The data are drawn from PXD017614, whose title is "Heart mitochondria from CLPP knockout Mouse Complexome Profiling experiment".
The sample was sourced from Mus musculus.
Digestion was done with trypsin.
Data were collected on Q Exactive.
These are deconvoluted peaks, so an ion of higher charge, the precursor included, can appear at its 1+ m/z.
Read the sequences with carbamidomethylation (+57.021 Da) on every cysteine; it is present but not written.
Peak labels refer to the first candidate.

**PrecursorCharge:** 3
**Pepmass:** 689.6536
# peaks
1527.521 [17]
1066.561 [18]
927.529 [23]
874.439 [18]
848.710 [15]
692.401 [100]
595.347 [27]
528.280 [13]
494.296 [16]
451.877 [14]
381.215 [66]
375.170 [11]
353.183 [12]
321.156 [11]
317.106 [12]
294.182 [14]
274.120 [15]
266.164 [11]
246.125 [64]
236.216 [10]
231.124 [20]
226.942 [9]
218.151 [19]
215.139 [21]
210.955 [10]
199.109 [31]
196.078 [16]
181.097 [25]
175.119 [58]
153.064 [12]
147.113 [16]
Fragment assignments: 147.113 [y1]; 218.151 [y2]; 266.164 [b2]; 375.170 [int CLT]; 381.215 [y3]; 494.296 [y4]; 595.347 [y5]; 692.401 [y6]; 1066.561 [y9]
Top candidate: KHNNCM[Oxidation]AECLTPTIYAK
P(correct): 0.99
Modified residues: oxidation on M6
Formula: C86H139N25O28S3
Theoretical neutral mass: 2065.9384 Da
Explained intensity: 39%
Taxon: Mus musculus
Neutral mass: 2065.939 Da
Order not shown by the fragments: K1-H2, N3-E8, C9-T11